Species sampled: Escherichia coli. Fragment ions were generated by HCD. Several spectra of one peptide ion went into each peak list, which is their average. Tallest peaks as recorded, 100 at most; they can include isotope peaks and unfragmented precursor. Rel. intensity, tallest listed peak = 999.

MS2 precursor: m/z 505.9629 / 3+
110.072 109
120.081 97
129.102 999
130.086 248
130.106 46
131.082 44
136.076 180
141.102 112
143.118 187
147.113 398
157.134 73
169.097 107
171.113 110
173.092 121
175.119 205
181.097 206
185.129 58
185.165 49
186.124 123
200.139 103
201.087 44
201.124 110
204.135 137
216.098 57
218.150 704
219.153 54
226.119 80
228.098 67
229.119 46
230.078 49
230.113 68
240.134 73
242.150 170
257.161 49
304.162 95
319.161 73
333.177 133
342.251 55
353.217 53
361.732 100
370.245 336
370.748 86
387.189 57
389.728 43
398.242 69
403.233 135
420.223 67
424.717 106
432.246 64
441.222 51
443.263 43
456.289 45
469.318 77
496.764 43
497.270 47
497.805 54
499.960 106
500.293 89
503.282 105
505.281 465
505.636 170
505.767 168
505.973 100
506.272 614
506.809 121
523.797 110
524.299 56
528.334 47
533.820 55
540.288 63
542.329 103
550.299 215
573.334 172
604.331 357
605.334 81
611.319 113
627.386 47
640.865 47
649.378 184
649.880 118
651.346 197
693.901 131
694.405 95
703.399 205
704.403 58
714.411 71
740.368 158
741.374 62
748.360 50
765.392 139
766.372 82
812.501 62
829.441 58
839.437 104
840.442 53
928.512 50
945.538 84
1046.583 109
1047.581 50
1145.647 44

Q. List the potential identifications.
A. KGAIVTGK[+58.0055]VTAVDAK, 99%

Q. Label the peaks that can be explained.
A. 147.113 y(1) +K | 218.150 y(2) +A | 333.177 y(3) +D | 432.246 y(4) +V | 503.282 y(5) +A | 604.331 y(6) +T | 703.399 y(7) +V | 186.124 b(2) +KG | 257.161 b(3) +A | 370.245 b(4) +I | 469.318 b(5) +V | 627.386 b(7) +TG | 129.102 y(1)-H2O | 130.086 y(1)-NH3 | 200.139 y(2)-H2O | 201.124 y(2)-NH3 | 928.512 y(9)-H2O | 169.097 b(2)-NH3 | 240.134 b(3)-NH3 | 120.081 b(3)-H2O^2+ | 353.217 b(4)-NH3 | 398.242 b(8)-H2O^2+ | 533.820 b(11)-H2O^2+ | 640.865 b(13)-H2O^2+ | 342.251 a(4) | 499.960 p-H2O^3+ | 242.150 int(GAI) | 387.189 int(TAVD) | 130.106 y(1)-H2O isotope | 219.153 y(2) isotope | 500.293 p-H2O^3+ isotope | 605.334 y(6) isotope | 704.403 y(7) isotope

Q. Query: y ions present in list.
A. y1, y2, y3, y4, y5, y6 and y7.

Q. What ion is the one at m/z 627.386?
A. At m/z 627.386: b(7), corresponding to the first 7 residues (KGAIVTG), charge 1+.